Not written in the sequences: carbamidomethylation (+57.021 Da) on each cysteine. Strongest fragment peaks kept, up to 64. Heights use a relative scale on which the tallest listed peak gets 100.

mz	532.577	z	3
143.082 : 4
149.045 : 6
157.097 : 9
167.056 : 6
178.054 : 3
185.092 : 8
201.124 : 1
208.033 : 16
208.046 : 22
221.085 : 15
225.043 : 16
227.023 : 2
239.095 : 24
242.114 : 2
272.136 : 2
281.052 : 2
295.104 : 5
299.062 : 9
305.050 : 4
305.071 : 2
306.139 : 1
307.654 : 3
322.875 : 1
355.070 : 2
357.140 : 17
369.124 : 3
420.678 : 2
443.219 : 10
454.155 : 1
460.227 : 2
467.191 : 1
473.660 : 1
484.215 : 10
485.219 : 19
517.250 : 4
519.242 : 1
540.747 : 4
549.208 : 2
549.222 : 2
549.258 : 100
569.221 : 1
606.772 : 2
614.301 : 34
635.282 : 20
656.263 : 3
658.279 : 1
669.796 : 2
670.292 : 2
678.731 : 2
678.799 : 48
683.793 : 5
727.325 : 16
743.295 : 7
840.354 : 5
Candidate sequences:
- AAPSGDPDRDPGGGGGGR, probability 99%
Modifications: none
Molecular formula: C62H98N24O26
Calculated mass: 1594.7084 Da
Backbone bonds with an ion: 9 of 17
Protein match: Neuroligin 4-like (Nlgn4l, B0F2B4)
Residues: 688-705
Neutral mass: 1594.709 Da
Order taken from the database: P7-D8, R9-D10, G13-R18
Peak assignments: 549.258 [y12 2+], 678.799 [y15 2+], 614.301 [y8], 635.282 [y14 2+], 485.219 [y16 3+], 357.140 [int PSGD], 727.325 [y16 2+], 484.215 [int DPDR], 443.219 [y10 2+], 157.097 [int PS-CO], 185.092 [int PS], 143.082 [b2], 540.747 [y12-NH3 2+], 517.250 [y7], 307.654 [y8 2+], 670.292 [y15-NH3 2+], 460.227 [y6], 669.796 [y15-H2O 2+], 242.114 [int PSG], 272.136 [y3-NH3], 606.772 [y13 2+], 569.221 [int PSGDPD]

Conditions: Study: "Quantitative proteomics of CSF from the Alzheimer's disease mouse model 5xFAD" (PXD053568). Sample source (organism): Mus musculus. Sample conditions: material: cerebrospinal fluid. Digestion enzyme: trypsin. Note that the data were acquired on Q Exactive HF with HCD fragmentation.